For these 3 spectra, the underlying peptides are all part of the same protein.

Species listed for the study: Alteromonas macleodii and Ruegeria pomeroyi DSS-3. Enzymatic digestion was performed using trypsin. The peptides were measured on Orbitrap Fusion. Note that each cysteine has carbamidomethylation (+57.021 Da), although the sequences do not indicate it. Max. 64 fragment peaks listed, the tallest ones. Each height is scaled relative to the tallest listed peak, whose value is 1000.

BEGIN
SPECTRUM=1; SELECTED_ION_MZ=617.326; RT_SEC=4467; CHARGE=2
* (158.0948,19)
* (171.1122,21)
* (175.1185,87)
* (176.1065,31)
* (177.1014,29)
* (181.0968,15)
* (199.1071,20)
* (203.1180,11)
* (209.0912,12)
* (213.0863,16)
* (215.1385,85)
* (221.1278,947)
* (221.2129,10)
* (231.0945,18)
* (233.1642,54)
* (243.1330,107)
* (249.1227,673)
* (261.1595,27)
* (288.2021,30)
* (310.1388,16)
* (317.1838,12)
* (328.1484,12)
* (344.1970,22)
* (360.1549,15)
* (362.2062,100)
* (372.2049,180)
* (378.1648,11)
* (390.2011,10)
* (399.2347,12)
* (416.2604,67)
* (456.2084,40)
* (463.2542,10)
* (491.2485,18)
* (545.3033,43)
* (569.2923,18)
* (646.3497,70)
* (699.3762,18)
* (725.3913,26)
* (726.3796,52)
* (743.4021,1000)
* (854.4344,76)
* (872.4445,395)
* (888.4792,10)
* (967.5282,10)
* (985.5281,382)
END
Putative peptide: TFIEPTEQIR
Estimated probability: 0.99
What each peak is: 171.11 int. PT-28 | 175.12 y1 | 181.10 int. PT-18 | 199.11 int. PT | 213.09 int. TE-18 | 215.14 int. IE-28 | 221.13 a2 | 231.09 int. TE | 233.16 int. FI-28 | 243.13 int. IE | 249.12 b2 | 261.16 int. FI | 288.20 y2 | 310.14 int. EPT-18 | 328.15 int. EPT | 344.20 b3-18 | 362.21 b3 | 372.20 y6^2 | 390.20 int. FIE | 399.23 y3-17 | 416.26 y3 | 456.21 int. PTEQ | 463.25 a4 | 491.25 b4 | 545.30 y4 | 569.29 int. PTEQI | 646.35 y5 | 725.39 y6-18 | 726.38 y6-17 | 743.40 y6 | 854.43 y7-18 | 872.44 y7 | 985.53 y8

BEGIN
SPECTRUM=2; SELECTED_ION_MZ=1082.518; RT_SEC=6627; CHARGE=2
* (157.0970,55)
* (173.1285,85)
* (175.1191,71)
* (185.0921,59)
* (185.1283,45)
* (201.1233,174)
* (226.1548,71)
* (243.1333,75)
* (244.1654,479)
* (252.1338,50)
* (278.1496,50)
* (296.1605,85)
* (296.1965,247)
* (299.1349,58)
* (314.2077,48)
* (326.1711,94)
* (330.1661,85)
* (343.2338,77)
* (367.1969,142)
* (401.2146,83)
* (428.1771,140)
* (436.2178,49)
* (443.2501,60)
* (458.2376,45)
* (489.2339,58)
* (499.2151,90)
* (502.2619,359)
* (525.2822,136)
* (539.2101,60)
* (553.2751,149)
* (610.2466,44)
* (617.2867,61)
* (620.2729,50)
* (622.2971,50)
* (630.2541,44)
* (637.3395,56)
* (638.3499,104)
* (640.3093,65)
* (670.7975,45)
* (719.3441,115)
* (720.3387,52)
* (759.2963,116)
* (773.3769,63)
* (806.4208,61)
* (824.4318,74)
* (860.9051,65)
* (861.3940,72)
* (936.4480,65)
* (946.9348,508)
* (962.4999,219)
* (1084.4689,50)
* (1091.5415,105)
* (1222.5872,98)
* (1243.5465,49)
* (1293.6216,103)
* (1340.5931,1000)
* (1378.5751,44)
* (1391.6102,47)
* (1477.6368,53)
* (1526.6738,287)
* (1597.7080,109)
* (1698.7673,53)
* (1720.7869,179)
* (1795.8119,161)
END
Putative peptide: IASPPTAWPCFYGVDTPER
Estimated probability: 0.90
What each peak is: 157.10 int. GV | 175.12 y1 | 185.09 int. SP | 185.13 b2 | 244.17 a3 | 278.15 int. PPT-18 | 296.16 int. PPT | 367.20 int. PPTA | 401.21 y3 | 502.26 y4 | 553.28 int. PPTAW | 617.29 y5 | 638.35 b7 | 670.80 y11^2 | 773.38 y7 | 806.42 b8-18 | 824.43 b8 | 936.45 y8 | 946.93 y16^2 | 1243.55 y10 | 1340.59 y11 | 1526.67 y12 | 1597.71 y13 | 1698.77 y14 | 1795.81 y15

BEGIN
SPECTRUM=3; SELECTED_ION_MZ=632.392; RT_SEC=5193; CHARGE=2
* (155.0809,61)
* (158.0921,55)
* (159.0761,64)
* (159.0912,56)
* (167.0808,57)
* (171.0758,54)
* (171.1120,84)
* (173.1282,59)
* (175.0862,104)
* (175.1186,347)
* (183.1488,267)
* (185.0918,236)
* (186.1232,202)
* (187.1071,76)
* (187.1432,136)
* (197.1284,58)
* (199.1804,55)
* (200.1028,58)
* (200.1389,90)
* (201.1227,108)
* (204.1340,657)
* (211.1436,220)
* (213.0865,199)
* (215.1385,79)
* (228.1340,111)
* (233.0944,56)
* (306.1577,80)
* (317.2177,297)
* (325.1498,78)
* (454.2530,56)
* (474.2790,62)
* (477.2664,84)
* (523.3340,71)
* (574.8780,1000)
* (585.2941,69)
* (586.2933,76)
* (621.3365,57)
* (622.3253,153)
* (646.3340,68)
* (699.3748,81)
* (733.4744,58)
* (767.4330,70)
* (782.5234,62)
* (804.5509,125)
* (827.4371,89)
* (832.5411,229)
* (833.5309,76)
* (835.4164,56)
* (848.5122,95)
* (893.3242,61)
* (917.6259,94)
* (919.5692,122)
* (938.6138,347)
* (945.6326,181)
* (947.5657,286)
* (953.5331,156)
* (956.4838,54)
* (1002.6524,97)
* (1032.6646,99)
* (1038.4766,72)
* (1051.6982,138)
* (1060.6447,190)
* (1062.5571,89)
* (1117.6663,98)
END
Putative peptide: DPLGVRPLVLGK
Estimated probability: 0.99
What each peak is: 171.11 int. LG | 183.15 int. PL-28 | 185.09 a2 | 186.12 y2-18 | 187.11 y2-17 | 204.13 y2 | 211.14 int. PL | 213.09 b2 | 317.22 y3 | 523.33 int. PLGVR | 574.88 y11^2 | 621.34 b6-17 | 782.52 y7 | 919.57 a9 | 938.61 y9 | 947.57 b9 | 1051.70 y10 | 1060.64 b10 | 1117.67 b11

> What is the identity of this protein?
Amidophosphoribosyltransferase (purF, Q5LQ19, Ruegeria pomeroyi).

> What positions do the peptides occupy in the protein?
DPLGVRPLVLGK (197-208), TFIEPTEQIR (337-346), IASPPTAWPCFYGVDTPER (398-416).

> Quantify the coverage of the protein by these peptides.
41 of 490 residues, which is 8%.